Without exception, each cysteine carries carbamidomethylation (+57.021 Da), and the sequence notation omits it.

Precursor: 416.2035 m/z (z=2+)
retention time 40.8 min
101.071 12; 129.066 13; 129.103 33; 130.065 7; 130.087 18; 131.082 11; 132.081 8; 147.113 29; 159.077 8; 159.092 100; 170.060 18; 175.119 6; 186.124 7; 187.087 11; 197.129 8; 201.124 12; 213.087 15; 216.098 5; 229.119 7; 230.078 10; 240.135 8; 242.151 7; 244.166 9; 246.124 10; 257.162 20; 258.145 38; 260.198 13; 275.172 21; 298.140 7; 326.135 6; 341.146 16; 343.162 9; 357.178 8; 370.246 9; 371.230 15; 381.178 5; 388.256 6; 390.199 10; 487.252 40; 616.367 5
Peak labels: immonium Q at 101.071, y(1)-H2O+ at 129.103, y(1)-NH3+ at 130.087, a(2)+ at 131.082, y(1)+ at 147.113, b(2)+ at 159.077, immonium W at 159.092, int. PD at 213.087, y(2)-H2O+ at 257.162, y(2)-NH3+ at 258.145, y(2)+ at 275.172, int. PDQ at 341.146, y(3)+ at 390.199, y(4)+ at 487.252
Likeliest peptide: ASWPDQK (confidence 0.98)
PTMs: none; Molecular formula: C37H54N10O12; Precursor error: +0.2 ppm; Cleavages seen: 5 of 6; Protein match: Precorrin-4 C(11)-methyltransferase (cobM, D5R9Z9); Location: 197-203; Organism: Fusobacterium nucleatum; Order not fixed by the main ion series: A1-S2

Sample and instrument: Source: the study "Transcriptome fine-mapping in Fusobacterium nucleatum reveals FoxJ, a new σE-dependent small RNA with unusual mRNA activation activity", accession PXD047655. Organism: Fusobacterium nucleatum subsp. nucleatum ATCC 23726. Sample conditions: strain: ATCC 23726; material: cells; genome: NZ_CP028109.1. The enzyme used for digestion was trypsin. Which instrument and fragmentation? Orbitrap Fusion and HCD.